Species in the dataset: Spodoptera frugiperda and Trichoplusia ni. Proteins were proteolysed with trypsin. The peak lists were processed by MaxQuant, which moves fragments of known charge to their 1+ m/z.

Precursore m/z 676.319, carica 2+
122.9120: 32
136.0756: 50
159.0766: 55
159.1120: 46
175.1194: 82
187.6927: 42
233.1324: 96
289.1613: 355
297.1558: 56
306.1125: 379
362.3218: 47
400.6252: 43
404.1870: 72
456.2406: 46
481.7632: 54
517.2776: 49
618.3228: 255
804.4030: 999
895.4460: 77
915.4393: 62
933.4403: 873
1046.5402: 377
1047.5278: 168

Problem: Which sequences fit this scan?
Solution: SAM[Oxidation]IEWTIDNR
Confidence in the match: 0.99

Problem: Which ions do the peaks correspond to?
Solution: b2 159.0766, y1 175.1194, y2 289.1613, b3 306.1125, y3 404.1870, y4 517.2776, y5 618.3228, y6 804.4030, y7-H2O 915.4393, y7 933.4403, y8 1046.5402

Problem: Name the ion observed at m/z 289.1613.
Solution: m/z 289.1613 is assigned as y2, that is, the last 2 residues (NR), charge 1+.